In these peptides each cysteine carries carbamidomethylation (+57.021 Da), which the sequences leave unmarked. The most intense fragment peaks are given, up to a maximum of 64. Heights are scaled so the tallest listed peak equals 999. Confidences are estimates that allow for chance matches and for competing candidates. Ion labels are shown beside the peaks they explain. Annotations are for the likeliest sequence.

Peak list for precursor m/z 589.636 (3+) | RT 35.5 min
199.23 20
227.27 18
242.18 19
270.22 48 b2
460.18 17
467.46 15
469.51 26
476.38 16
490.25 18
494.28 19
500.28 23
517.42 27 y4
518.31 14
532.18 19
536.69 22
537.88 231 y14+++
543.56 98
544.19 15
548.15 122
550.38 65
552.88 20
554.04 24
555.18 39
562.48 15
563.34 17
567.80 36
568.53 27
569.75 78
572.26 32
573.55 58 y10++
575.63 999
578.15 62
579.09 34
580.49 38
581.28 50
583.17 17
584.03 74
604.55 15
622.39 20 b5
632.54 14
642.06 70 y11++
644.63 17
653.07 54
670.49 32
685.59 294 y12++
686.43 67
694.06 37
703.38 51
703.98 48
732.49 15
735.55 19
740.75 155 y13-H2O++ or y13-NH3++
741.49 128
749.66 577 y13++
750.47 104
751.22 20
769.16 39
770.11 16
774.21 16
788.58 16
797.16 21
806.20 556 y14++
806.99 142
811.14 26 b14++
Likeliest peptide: (+43.01)-LIQSHPESAEDLKEK
Match probability: 80%
Other possibilities: something else - 20%
Measured neutral mass: 1765.886 Da

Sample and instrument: The sample comes from Mus musculus. Protease for the digest: trypsin. Fragmentation by CID; spectra measured on Orbitrap Fusion ETD. MS2 resolution: low (0.5 m/z tolerance).